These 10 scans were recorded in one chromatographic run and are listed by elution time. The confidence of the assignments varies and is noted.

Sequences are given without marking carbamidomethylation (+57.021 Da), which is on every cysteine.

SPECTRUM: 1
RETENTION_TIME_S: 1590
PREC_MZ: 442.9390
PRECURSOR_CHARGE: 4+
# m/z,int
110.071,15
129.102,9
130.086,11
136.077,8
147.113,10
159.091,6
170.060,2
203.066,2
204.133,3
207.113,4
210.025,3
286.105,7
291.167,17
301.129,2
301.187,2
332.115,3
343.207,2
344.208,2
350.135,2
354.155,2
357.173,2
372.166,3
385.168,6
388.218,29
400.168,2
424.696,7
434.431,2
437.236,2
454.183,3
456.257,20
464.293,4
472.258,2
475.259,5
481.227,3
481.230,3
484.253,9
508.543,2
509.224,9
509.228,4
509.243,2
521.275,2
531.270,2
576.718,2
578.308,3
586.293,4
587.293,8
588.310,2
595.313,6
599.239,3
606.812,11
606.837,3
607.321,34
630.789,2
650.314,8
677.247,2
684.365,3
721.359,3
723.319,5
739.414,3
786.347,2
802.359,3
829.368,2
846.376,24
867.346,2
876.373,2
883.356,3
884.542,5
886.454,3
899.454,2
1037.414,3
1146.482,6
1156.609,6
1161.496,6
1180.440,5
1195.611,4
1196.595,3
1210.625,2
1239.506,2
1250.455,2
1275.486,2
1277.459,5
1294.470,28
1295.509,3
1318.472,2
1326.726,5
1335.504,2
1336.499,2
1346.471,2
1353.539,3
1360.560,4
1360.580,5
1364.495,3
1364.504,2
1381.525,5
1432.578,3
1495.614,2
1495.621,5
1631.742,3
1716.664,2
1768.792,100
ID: WTQNPSQDQGNSPSGK and a potassium ion in place of a proton (+37.956 Da), position not fixed by the fragments (fairly high)
Observed mass: 1767.727 Da
Peak annotations: 147.113 y1 +K, 204.133 y2 +G, 291.167 y3 +S, 388.218 y4 +P, 475.259 y5 +S, 1239.506 y12, 1353.539 y13 +N, 1180.440 b10, 1294.470 b11 +N, 1381.525 b12 +S, 129.102 y1-H2O, 130.086 y1-NH3, 1037.414 y10-H2O, 1336.499 y13-NH3, 1277.459 b11-NH3, 1364.495 b12-NH3, 159.091 imm. W

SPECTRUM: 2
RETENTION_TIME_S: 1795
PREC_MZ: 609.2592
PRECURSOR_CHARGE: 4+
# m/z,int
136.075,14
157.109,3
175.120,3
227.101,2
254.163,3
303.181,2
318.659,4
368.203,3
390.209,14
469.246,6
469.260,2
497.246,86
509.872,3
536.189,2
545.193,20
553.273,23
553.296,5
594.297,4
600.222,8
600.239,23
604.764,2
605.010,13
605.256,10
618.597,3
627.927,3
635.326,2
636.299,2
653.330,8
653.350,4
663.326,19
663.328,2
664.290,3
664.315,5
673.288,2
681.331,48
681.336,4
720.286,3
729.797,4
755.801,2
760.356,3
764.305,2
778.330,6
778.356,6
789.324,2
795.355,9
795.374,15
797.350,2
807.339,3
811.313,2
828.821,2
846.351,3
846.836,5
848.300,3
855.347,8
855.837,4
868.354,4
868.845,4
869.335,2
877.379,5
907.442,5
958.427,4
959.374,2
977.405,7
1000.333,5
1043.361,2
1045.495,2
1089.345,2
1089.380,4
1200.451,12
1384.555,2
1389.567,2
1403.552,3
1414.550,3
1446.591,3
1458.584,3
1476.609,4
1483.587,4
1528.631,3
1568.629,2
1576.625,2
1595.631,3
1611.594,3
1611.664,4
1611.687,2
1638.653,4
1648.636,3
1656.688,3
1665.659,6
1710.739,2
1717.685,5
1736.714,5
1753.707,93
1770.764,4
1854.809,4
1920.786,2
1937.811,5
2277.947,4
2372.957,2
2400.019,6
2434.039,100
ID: no peptide assigned
Observed mass: 2433.008 Da

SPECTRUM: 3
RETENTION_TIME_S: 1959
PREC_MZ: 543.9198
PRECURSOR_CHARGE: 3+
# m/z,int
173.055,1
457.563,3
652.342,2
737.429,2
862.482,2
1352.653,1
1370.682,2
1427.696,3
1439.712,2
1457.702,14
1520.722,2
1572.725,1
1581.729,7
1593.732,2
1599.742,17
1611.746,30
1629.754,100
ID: none found
Observed mass: 1628.738 Da

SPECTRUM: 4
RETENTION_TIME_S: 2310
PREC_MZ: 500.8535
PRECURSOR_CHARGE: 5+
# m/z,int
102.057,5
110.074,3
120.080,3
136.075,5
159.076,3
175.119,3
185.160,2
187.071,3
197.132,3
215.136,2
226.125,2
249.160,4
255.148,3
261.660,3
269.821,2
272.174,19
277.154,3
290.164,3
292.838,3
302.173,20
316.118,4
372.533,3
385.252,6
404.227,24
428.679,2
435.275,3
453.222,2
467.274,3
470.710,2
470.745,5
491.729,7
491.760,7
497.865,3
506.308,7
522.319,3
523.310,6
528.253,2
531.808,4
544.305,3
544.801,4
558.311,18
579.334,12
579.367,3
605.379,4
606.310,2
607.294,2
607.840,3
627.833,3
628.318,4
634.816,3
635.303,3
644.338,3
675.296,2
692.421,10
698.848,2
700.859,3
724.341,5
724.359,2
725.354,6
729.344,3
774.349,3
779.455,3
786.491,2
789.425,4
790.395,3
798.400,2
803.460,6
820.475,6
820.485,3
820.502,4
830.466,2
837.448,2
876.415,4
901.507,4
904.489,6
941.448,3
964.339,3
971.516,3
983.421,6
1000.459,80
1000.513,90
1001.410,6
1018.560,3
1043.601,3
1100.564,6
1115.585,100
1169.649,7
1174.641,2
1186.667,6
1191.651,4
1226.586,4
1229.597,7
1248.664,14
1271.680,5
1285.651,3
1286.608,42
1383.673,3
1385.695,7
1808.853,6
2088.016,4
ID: HRPRPYPPNVGEEIQIGHIPR and a calcium ion in place of two protons (+37.947 Da), position not fixed by the fragments (fairly high)
From protein: Fibronectin (FN1, A0A6D2WFV4)
Observed mass: 2499.231 Da
Peak annotations: 175.119 y1 +R, 272.174 y2 +P, 385.252 y3 +I, 522.319 y4 +H, 261.660 y4++, 579.334 y5 +G, 692.421 y6 +I, 820.475 y7 +Q, 1100.564 y9 +E(+37.95)I, 1229.597 y10 +E, 1286.608 y11 +G, 1385.695 y12 +V, 404.227 b6++, 269.821 b6+++, 904.489 b7 +P, 302.173 b7+++, 1115.585 b9 +PN, 372.533 b9+++, 607.840 b10++ +V, 1271.680 b11 +G, 700.859 b12++ +E, 1808.853 b15 +E(+37.95)IQ, 255.148 y2-NH3, 803.460 y7-NH3, 634.816 y11-H2O++, 635.303 y11-NH3++, 789.425 b6-H2O, 790.395 b6-NH3, 627.833 b11-NH3++, 1383.673 b12-NH3, 159.076 int. GE-CO, 187.071 int. GE, 102.057 imm. E, 110.074 imm. H, 136.075 imm. Y

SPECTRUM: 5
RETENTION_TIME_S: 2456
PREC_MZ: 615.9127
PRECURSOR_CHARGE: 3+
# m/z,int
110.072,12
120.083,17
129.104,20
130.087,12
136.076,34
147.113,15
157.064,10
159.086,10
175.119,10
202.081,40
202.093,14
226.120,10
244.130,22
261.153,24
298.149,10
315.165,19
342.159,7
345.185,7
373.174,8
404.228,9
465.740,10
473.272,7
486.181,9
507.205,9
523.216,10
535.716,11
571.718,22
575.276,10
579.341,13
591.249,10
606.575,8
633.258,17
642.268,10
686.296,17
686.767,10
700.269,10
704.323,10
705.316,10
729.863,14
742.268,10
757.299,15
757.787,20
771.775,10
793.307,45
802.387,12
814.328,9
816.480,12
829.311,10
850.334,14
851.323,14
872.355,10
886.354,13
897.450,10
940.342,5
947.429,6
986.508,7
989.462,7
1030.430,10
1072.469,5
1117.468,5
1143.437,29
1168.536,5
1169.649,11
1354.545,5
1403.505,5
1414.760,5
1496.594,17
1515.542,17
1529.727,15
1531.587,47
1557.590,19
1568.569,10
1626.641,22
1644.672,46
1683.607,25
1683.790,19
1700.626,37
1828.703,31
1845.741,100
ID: SNLCALCIGDEQGENK plus a potassium ion in place of a proton (+37.956 Da), site not determined (fairly high)
Observed mass: 1844.716 Da
Peak annotations: 147.113 y1 +K, 261.153 y2 +N, 575.276 y5 +QGE, 704.323 y6 +E, 686.296 y12++, 1531.587 y13 +C, 1644.672 y14 +L, 202.081 b2 +SN, 315.165 b3 +L, 989.462 b9, 130.087 y1-NH3, 244.130 y2-NH3, 373.174 y3-NH3, 1354.545 y12-NH3, 757.299 y13-H2O++, 757.787 y13-NH3++, 1626.641 y14-H2O, 814.328 y14-NH3++, 1568.569 b14-NH3, 1845.741 precursor

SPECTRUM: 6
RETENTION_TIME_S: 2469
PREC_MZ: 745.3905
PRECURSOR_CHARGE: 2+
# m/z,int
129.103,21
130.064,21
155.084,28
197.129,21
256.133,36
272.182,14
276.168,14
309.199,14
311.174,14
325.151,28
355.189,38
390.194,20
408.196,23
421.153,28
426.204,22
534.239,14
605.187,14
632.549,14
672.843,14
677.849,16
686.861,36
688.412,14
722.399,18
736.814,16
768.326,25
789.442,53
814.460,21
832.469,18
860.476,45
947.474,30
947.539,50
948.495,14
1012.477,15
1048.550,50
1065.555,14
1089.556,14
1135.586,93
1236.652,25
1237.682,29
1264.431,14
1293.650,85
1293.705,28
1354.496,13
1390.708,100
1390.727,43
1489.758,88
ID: VPGTSTSATLT(+27.99)GLTR (low); VPGTSTSAT(+27.99)LTGLTR (low); VPGTSTSATLTGLT(+27.99)R (very low)
Localization is not certain.
Observed mass: 1488.766 Da
Peak annotations, taking the likeliest candidate: 276.168 y2 +TR, 688.412 y6, 789.442 y7 +T, 860.476 y8 +A, 1048.550 y10 +TS, 1135.586 y11 +S, 1236.652 y12 +T, 1293.650 y13 +G, 1390.708 y14 +P, 197.129 b2 +VP, 355.189 b4 +GT, 686.861 y14-H2O++

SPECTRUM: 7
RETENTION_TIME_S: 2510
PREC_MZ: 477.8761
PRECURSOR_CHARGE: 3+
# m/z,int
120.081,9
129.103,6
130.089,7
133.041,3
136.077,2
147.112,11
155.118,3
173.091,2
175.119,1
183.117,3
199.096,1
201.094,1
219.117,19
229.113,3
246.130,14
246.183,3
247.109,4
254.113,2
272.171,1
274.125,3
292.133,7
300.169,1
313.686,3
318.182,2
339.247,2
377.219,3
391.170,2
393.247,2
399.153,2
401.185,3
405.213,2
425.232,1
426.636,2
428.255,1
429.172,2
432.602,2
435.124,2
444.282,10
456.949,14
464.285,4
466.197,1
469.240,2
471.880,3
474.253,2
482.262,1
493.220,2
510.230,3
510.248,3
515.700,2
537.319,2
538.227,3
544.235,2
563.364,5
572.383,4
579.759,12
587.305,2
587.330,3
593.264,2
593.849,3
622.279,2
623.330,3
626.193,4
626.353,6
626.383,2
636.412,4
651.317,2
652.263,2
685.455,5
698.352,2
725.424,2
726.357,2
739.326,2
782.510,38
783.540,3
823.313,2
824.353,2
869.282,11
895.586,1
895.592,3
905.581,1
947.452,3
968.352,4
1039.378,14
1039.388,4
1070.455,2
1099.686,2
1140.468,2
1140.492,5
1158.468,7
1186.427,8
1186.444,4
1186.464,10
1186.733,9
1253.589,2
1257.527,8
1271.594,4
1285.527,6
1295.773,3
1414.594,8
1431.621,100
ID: CLAENAGDVAFVK and a calcium ion in place of two protons (+37.947 Da), position not fixed by the fragments (fairly high)
Observed mass: 1430.606 Da
Peak annotations: 147.112 y1 +K, 246.183 y2 +V, 393.247 y3 +F, 464.285 y4 +A, 563.364 y5 +V, 544.235 y10++, 579.759 y11++ +A, 1271.594 y12 +L, 274.125 b2 +CL, 626.193 b5 +AE(+37.95)N, 869.282 b8 +AGD, 968.352 b9 +V, 1039.378 b10 +A, 1186.444 b11 +F, 1285.527 b12 +V, 129.103 y1-H2O, 130.089 y1-NH3, 1070.455 y10-NH3, 1140.492 y11-H2O, 1253.589 y12-H2O, 133.041 a1, 246.130 a2, 1257.527 a12, 471.880 precursor-H2O+++, 1431.621 precursor, 318.182 int. VAF, 120.081 imm. F

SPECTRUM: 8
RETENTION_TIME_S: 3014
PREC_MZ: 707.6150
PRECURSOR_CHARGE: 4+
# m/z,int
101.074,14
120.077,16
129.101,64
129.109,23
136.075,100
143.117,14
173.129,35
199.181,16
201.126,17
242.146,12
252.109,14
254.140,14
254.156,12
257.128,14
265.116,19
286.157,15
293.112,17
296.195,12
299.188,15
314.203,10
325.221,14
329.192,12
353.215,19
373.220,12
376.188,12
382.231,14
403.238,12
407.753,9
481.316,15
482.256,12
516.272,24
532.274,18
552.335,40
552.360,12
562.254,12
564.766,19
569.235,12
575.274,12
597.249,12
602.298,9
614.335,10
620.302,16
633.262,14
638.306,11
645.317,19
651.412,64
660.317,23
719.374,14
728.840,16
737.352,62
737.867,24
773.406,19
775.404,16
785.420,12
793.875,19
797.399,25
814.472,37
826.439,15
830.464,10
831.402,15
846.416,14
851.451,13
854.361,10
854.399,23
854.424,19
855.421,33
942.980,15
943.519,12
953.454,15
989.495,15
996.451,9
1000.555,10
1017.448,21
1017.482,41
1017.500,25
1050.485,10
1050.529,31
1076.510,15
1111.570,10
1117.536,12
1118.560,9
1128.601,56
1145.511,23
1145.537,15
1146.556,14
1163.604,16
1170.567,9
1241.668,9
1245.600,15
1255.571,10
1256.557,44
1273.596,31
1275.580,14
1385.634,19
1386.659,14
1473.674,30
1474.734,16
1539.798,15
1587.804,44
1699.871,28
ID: GLKPGVVYEGQLISIQQYGHQEVT(+27.99)R (fairly high)
Molecular formula: C126H199N35O39
Precursor error: -12.6 ppm
Backbone bonds with an ion: 16 of 24
Observed mass: 2826.431 Da
Peak annotations: 403.238 y3 +VT(+27.99)R, 532.274 y4 +E, 797.399 y6 +HQ, 854.424 y7 +G, 1017.482 y8 +Y, 1145.537 y9 +Q, 1273.596 y10 +Q, 1386.659 y11 +I, 737.352 y12++ +S, 1699.871 y14 +LI, 942.980 y16++ +GQ, 552.360 b6, 651.412 b7 +V, 814.472 b8 +Y, 943.519 b9 +E, 1000.555 b10 +G, 1128.601 b11 +Q, 1241.668 b12 +L, 286.157 y2-H2O, 564.766 y9-NH3++, 1255.571 y10-H2O, 1256.557 y10-NH3, 728.840 y12-NH3++, 1111.570 b11-NH3, 143.117 a2, 136.075 imm. Y

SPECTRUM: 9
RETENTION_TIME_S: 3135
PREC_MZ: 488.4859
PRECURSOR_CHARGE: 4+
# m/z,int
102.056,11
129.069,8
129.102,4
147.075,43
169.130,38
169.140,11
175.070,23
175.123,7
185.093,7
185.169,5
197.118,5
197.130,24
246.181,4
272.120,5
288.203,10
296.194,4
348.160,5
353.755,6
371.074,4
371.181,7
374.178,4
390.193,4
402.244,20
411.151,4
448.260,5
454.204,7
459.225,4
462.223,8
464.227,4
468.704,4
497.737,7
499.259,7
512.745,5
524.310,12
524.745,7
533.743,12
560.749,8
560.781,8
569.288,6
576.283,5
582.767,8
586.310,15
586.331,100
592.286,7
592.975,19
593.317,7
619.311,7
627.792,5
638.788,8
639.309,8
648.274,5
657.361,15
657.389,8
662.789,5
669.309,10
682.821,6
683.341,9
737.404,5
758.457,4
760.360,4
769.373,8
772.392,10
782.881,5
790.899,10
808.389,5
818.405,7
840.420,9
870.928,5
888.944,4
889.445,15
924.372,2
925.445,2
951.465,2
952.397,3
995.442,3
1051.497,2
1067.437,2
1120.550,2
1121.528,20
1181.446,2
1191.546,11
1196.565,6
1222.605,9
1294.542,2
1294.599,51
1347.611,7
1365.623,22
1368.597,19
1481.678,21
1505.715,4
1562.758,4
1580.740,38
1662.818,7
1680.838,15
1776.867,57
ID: SSPVVIDASTAIDAPSNLR, carrying a calcium ion in place of two protons (+37.947 Da) at an undetermined site (fairly high)
Observed mass: 1949.914 Da
Peak annotations: 288.203 y2 +LR, 402.244 y3 +N, 586.331 y5 +PS, 657.361 y6 +A, 772.392 y7 +D, 1368.597 y13, 1481.678 y14 +I, 1580.740 y15 +V, 840.420 y16++ +V, 888.944 y17++ +P, 175.070 b2 +SS, 272.120 b3 +P, 995.442 b10, 1294.599 b13 +AID, 1365.623 b14 +A, 1776.867 b18, 1562.758 y15-H2O, 1662.818 y16-NH3, 1347.611 b14-H2O, 147.075 a2, 185.093 int. SP, 197.130 int. PV, 296.194 int. PVV

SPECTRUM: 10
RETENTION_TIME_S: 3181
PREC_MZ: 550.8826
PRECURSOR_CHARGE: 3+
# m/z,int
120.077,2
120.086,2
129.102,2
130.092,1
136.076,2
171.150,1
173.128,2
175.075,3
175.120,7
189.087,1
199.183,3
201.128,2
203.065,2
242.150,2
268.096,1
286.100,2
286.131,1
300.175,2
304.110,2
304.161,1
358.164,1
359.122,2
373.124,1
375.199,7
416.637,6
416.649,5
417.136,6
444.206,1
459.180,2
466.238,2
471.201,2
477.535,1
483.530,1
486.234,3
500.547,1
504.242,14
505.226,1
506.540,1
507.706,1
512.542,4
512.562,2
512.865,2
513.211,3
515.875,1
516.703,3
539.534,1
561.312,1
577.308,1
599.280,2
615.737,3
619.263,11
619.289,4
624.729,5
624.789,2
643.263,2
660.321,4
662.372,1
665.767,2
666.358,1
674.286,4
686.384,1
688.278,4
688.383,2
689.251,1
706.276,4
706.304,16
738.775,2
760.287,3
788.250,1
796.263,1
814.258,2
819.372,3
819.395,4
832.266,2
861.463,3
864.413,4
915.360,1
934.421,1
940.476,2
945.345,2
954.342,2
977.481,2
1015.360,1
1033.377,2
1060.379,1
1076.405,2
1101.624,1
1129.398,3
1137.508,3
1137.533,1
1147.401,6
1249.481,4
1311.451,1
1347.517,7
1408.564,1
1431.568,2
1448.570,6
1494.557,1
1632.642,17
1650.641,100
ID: DSTVFEDLSDEAER with a calcium ion in place of two protons (+37.947 Da); the site is not settled (fairly high)
Observed mass: 1649.626 Da
Peak annotations: 175.120 y1 +R, 304.161 y2 +E, 375.199 y3 +A, 504.242 y4 +E, 619.263 y5 +D, 706.304 y6 +S, 819.395 y7 +L, 624.729 y10++ +FED(+37.95), 1347.517 y11 +V, 674.286 y11++, 1448.570 y12 +T, 483.530 y12+++, 512.542 y13+++ +S, 203.065 b2 +DS, 304.110 b3 +T, 832.266 b7, 945.345 b8 +L, 1147.401 b10 +SD, 486.234 y4-H2O, 688.278 y6-H2O, 954.342 y8-H2O, 615.737 y10-H2O++, 665.767 y11-NH3++, 1431.568 y12-NH3, 286.100 b3-H2O, 814.258 b7-H2O, 1129.398 b10-H2O, 175.075 a2, 1650.641 precursor

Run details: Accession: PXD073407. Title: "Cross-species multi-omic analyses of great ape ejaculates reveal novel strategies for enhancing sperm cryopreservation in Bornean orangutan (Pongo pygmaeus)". The study's record names Pan troglodytes and Pongo pygmaeus. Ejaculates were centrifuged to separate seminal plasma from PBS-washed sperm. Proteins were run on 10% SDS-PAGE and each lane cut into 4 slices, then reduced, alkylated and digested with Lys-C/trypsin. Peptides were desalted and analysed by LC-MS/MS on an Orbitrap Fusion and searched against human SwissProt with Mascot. Sample conditions: material: seminal plasma. enzyme=trypsin. The instrument was Orbitrap Fusion.